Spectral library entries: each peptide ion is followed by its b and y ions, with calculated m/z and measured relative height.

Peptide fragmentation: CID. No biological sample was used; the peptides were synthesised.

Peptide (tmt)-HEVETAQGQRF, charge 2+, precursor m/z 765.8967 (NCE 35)
322.187 ... 8.8 y(2)
367.229 ... 41.2 b(1)
448.737 ... 5.9 b(6)^2+
450.246 ... 2.9 y(3)
468.730 ... 11.8 y(8)^2+
496.272 ... 64.7 b(2)
507.267 ... 14.7 y(4)
512.767 ... 5.9 b(7)^2+
541.277 ... 8.8 b(8)^2+
582.786 ... 32.3 y(10)^2+
595.340 ... 41.2 b(3)
605.307 ... 8.8 b(9)^2+
635.326 ... 20.6 y(5)
683.357 ... 100.0 b(10)^2+
706.363 ... 26.5 y(6)
724.383 ... 82.4 b(4)
807.411 ... 82.4 y(7)
825.430 ... 8.8 b(5)
896.468 ... 23.5 b(6)
936.453 ... 38.2 y(8)
1024.526 ... 44.1 b(7)
1035.522 ... 85.3 y(9)
1081.548 ... 11.8 b(8)
1164.564 ... 58.8 y(10)
1209.606 ... 8.8 b(9)

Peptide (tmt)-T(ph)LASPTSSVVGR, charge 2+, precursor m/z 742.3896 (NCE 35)
232.140 ... 3.0 y(2)
331.209 ... 9.0 y(3)
401.725 ... 1.0 y(8)^2+
411.184 ... 30.0 b(1)
430.277 ... 3.0 y(4)
445.241 ... 2.0 y(9)^2+
517.309 ... 8.0 y(5)
524.268 ... 10.0 b(2)
595.305 ... 41.0 b(3)
604.341 ... 9.0 y(6)
682.337 ... 10.0 b(4)
705.389 ... 7.0 y(7)
779.390 ... 3.0 b(5)
802.442 ... 100.0 y(8)
880.438 ... 1.0 b(6)
889.474 ... 82.0 y(9)
960.511 ... 58.0 y(10)
1054.502 ... 1.0 b(8)
1073.595 ... 93.0 y(11)
1153.570 ... 2.0 b(9)
1252.639 ... 6.0 b(10)
1309.660 ... 5.0 b(11)

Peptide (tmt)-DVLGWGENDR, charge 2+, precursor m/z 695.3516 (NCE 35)
290.146 ... 4.0 y(2)
345.197 ... 95.0 b(1)
388.670 ... 1.0 y(6)^2+
404.189 ... 36.0 y(3)
417.180 ... 7.0 y(7)^2+
444.266 ... 68.0 b(2)
473.723 ... 2.0 y(8)^2+
533.231 ... 4.0 y(4)
557.350 ... 79.0 b(3)
590.253 ... 31.0 y(5)
614.371 ... 57.0 b(4)
776.332 ... 20.0 y(6)
800.450 ... 59.0 b(5)
833.354 ... 85.0 y(7)
857.472 ... 28.0 b(6)
946.438 ... 63.0 y(8)
986.514 ... 59.0 b(7)
1045.506 ... 66.0 y(9)
1100.557 ... 14.0 b(8)
1215.584 ... 100.0 b(9)

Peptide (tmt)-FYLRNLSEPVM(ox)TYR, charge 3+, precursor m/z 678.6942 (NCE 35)
613.298 ... 33.3 y(10)^2+
626.848 ... 100.0 b(8)^2+
724.909 ... 66.7 b(10)^2+
782.387 ... 66.7 y(6)
930.482 ... 33.3 b(13)^2+

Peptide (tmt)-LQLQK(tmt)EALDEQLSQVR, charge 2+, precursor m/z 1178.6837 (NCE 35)
343.254 ... 2.0 b(1)
471.313 ... 9.0 b(2)
489.278 ... 4.0 y(4)
584.397 ... 6.0 b(3)
602.362 ... 3.0 y(5)
691.942 ... 2.0 b(8)^2+
712.456 ... 8.0 b(4)
730.421 ... 18.0 y(6)
749.456 ... 10.0 b(9)^2+
813.977 ... 2.0 b(10)^2+
822.960 ... 4.0 y(12)^2+
859.463 ... 100.0 y(7)
878.006 ... 13.0 b(11)^2+
886.989 ... 4.0 y(13)^2+
934.548 ... 8.0 b(12)^2+
943.531 ... 7.0 y(14)^2+
974.490 ... 14.0 y(8)
978.064 ... 4.0 b(13)^2+
1007.560 ... 11.0 y(15)^2+
1042.094 ... 10.0 b(14)^2+
1069.713 ... 16.0 b(5)
1087.574 ... 8.0 y(9)
1091.628 ... 17.0 b(15)^2+
1158.611 ... 18.0 y(10)
1198.756 ... 20.0 b(6)
1269.793 ... 15.0 b(7)
1287.654 ... 12.0 y(11)
1382.877 ... 13.0 b(8)
1497.904 ... 100.0 b(9)
1626.947 ... 14.0 b(10)
1644.912 ... 10.0 y(12)
1755.005 ... 6.0 b(11)
1772.970 ... 4.0 y(13)
1868.089 ... 4.0 b(12)
1886.054 ... 6.0 y(14)
1955.121 ... 1.0 b(13)

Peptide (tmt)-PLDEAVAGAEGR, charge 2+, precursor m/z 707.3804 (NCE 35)
232.140 ... 13.0 y(2)
330.177 ... 1.0 y(7)^2+
361.183 ... 2.0 y(3)
430.217 ... 2.0 y(9)^2+
440.307 ... 8.0 b(2)
489.242 ... 8.0 y(5)
555.334 ... 92.0 b(3)
560.279 ... 14.0 y(6)
659.347 ... 8.0 y(7)
684.377 ... 21.0 b(4)
730.384 ... 19.0 y(8)
755.414 ... 17.0 b(5)
854.482 ... 23.0 b(6)
859.427 ... 100.0 y(9)
925.519 ... 18.0 b(7)
974.454 ... 17.0 y(10)
982.541 ... 13.0 b(8)
1053.578 ... 13.0 b(9)
1087.538 ... 5.0 y(11)
1182.620 ... 25.0 b(10)
1239.642 ... 11.0 b(11)

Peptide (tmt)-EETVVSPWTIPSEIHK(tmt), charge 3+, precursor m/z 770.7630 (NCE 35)
257.171 ... 3.0 y(2)^2+
313.713 ... 3.0 y(3)^2+
359.213 ... 1.0 b(1)
376.276 ... 13.0 y(1)
378.234 ... 1.0 y(4)^2+
421.750 ... 2.0 y(5)^2+
470.277 ... 29.0 y(6)^2+
488.255 ... 1.0 b(2)
513.335 ... 22.0 y(2)
526.819 ... 4.0 y(7)^2+
577.343 ... 5.0 y(8)^2+
589.303 ... 2.0 b(3)
626.419 ... 11.0 y(3)
670.382 ... 3.0 y(9)^2+
688.371 ... 10.0 b(4)
718.909 ... 10.0 y(10)^2+
755.461 ... 9.0 y(4)
762.425 ... 3.0 y(11)^2+
787.440 ... 25.0 b(5)
811.959 ... 2.0 y(12)^2+
842.493 ... 5.0 y(5)
874.472 ... 50.0 b(6)
912.017 ... 2.0 y(14)^2+
939.546 ... 100.0 y(6)
968.007 ... 8.0 b(15)^2+
976.538 ... 2.0 y(15)^2+
1052.630 ... 4.0 y(7)
1153.678 ... 3.0 y(8)
1157.604 ... 4.0 b(8)
1258.652 ... 5.0 b(9)
1371.736 ... 9.0 b(10)

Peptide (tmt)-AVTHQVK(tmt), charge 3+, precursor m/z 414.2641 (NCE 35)
238.176 ... 3.0 y(2)^2+
301.207 ... 3.0 b(1)
302.205 ... 10.0 y(3)^2+
319.695 ... 27.0 b(4)^2+
370.734 ... 14.0 y(4)^2+
376.276 ... 72.0 y(1)
383.724 ... 100.0 b(5)^2+
400.276 ... 14.0 b(2)
421.258 ... 1.0 y(5)^2+
433.258 ... 27.0 b(6)^2+
470.793 ... 3.0 y(6)^2+
475.344 ... 82.0 y(2)
501.323 ... 30.0 b(3)
603.403 ... 31.0 y(3)
638.382 ... 46.0 b(4)

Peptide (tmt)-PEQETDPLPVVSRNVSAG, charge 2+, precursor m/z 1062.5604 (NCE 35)
456.266 ... 4.0 b(2)
584.324 ... 3.0 b(3)
690.353 ... 4.0 y(7)
706.381 ... 1.0 y(14)^2+
713.367 ... 6.0 b(4)
770.902 ... 1.0 y(15)^2+
789.421 ... 6.0 y(8)
814.414 ... 3.0 b(5)
839.454 ... 3.0 b(13)^2+
888.490 ... 2.0 y(9)
896.476 ... 2.0 b(14)^2+
929.441 ... 98.0 b(6)
946.010 ... 7.0 b(15)^2+
985.543 ... 9.0 y(10)
989.526 ... 6.0 b(16)^2+
1025.044 ... 10.0 b(17)^2+
1026.494 ... 4.0 b(7)
1139.578 ... 9.0 b(8)
1195.679 ... 100.0 y(12)
1310.706 ... 2.0 y(13)
1335.699 ... 4.0 b(10)
1411.754 ... 6.0 y(14)
1434.768 ... 4.0 b(11)
1540.797 ... 1.0 y(15)
1668.855 ... 3.0 y(16)

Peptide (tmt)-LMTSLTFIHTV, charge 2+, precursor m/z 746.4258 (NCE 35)
356.193 ... 8.7 y(3)
575.342 ... 4.3 b(3)
616.345 ... 4.3 y(5)
637.362 ... 95.7 b(9)^2+
662.374 ... 4.3 b(4)
687.886 ... 100.0 b(10)^2+
717.393 ... 8.7 y(6)
775.459 ... 4.3 b(5)
876.506 ... 8.7 b(6)
1023.575 ... 26.1 b(7)
1136.659 ... 82.6 b(8)

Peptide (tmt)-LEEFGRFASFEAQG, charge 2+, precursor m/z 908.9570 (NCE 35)
343.254 ... 9.0 b(1)
472.297 ... 14.0 b(2)
554.803 ... 2.0 b(7)^2+
590.322 ... 4.0 b(8)^2+
601.339 ... 17.0 b(3)
633.838 ... 8.0 b(9)^2+
707.372 ... 8.0 b(10)^2+
709.315 ... 1.0 y(7)
737.833 ... 4.0 y(13)^2+
748.408 ... 7.0 b(4)
771.893 ... 100.0 b(11)^2+
805.429 ... 4.0 b(5)
807.412 ... 48.0 b(12)^2+
856.384 ... 2.0 y(8)
871.441 ... 90.0 b(13)^2+
961.530 ... 6.0 b(6)
1012.485 ... 2.0 y(9)
1069.506 ... 8.0 y(10)
1108.599 ... 2.0 b(7)
1179.636 ... 7.0 b(8)
1216.575 ... 14.0 y(11)
1266.668 ... 4.0 b(9)
1345.617 ... 9.0 y(12)
1413.736 ... 4.0 b(10)
1474.660 ... 10.0 y(13)
1542.779 ... 6.0 b(11)
1613.816 ... 6.0 b(12)

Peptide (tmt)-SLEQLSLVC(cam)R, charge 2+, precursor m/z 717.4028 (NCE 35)
317.202 ... 30.8 b(1)
335.150 ... 7.7 y(2)
430.286 ... 46.1 b(2)
434.218 ... 15.4 y(3)
547.302 ... 30.8 y(4)
559.329 ... 84.6 b(3)
634.334 ... 69.2 y(5)
687.387 ... 100.0 b(4)
747.418 ... 38.5 y(6)
800.472 ... 46.1 b(5)
875.477 ... 76.9 y(7)
887.504 ... 53.9 b(6)
1000.588 ... 46.1 b(7)
1004.519 ... 53.9 y(8)
1099.656 ... 61.5 b(8)
1117.603 ... 46.1 y(9)
1259.687 ... 46.1 b(9)